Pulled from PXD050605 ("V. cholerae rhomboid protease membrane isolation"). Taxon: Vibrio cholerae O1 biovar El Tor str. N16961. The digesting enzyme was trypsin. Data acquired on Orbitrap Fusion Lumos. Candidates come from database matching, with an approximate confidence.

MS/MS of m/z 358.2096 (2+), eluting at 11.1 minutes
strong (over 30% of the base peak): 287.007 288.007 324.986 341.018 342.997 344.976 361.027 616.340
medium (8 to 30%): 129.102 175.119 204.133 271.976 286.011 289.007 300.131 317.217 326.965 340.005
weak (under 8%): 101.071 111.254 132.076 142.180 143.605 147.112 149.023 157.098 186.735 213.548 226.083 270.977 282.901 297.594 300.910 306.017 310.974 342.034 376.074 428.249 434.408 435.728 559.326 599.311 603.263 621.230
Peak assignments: 147.112 (y1 +K), 204.133 (y2 +G), 317.217 (y3 +L), 559.326 (y5 +NQ), 616.340 (y6 +G), 157.098 (b2 +VG), 428.249 (y4-NH3), 599.311 (y6-NH3), 129.102 (a2), 101.071 (imm. Q)
Proposed sequence: VGNQLGK
P(correct): 90%
Modified residues: none
Calculated mass: 714.4024 Da
Precursor error: +3.1 ppm
Explained intensity: 14%
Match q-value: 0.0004
Protein match: N-acetylglucosamine repressor (VC_0993, Q9KTB0)
Protein positions: 316-322
Organism: Vibrio cholerae
Order not shown by the fragments: N3-Q4